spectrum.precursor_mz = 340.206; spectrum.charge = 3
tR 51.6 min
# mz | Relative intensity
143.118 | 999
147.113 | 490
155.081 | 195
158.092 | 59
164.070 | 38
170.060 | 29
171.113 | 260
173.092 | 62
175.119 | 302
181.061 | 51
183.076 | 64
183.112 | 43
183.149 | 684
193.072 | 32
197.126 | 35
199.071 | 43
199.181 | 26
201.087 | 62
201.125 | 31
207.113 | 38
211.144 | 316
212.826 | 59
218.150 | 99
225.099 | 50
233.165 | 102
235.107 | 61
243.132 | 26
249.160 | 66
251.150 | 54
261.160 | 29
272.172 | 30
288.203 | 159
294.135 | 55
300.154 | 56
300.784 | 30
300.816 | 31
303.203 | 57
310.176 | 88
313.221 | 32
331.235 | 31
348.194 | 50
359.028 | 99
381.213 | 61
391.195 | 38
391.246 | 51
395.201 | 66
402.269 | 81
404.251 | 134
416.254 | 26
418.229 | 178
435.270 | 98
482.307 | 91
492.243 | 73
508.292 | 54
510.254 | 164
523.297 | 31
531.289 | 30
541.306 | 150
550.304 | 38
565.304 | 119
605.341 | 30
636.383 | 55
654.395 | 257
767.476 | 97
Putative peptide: GPPIIHSGIK [0.99]
Mods: none
Calculated mass: 1017.5971 Da
Share of listed intensity explained: 20%
Protein match: Uricase (Uox, P09118)
Location: 149-158
Neutral mass: 1017.596 Da
Assigned peaks: 147.113 -> y1; 404.251 -> y4; 541.306 -> y5; 654.395 -> y6; 767.476 -> y7; 155.081 -> b2; 523.297 -> y5-H2O; 636.383 -> y6-H2O

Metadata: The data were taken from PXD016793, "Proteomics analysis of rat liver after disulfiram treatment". The material is from Rattus norvegicus. Experimental condition: strain: Sprague-Dawley; material: liver; treatment: none (standard diet alone); dose: 0 mg/kg body weight; medium: standard diet; time: 12 weeks. Proteolysis: trypsin. The spectra come from Q Exactive, and fragmentation was by HCD.